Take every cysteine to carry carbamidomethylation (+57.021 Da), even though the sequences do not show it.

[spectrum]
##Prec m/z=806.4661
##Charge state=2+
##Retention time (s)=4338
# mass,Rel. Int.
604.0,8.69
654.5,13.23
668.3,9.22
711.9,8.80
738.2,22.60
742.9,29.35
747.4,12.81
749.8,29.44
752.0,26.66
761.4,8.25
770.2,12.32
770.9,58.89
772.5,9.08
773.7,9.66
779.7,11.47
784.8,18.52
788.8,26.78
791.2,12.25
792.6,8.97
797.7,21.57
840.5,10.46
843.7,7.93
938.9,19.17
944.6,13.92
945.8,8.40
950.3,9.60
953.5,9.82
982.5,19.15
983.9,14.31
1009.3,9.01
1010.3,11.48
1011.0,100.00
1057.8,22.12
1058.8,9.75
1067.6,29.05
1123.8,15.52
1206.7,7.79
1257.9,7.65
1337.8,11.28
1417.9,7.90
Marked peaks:
* 772.5 = y7
* 843.7 = y8 +A
* 944.6 = y9 +T
* 1057.8 = y10 +L
* 1257.9 = y12 +TV
* 1417.9 = y13 +C
* 738.2 = y14(2+) +G
* 668.3 = b6
* 840.5 = b8 +TA
* 953.5 = b9 +L
* 1337.8 = b13
* 1206.7 = b12-H2O
* 982.5 = a10
* 797.7 = precursor-H2O(2+)
* 945.8 = y9 isotope
* 1058.8 = y10 isotope
ID: HGCTVLTALGTILKK
Estimated confidence: 99%
Precursor error: -0.1 ppm
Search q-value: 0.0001
Protein: Myoglobin (Mb, P04247)
Taxon: Mus musculus
Precursor neutral mass: 1610.918 Da

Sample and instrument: Biological source: Mus musculus. Cleaved with trypsin. Acquisition details: instrument LTQ Orbitrap Elite, fragmentation CID. Fragment masses are of low resolution, good to about 0.5 m/z.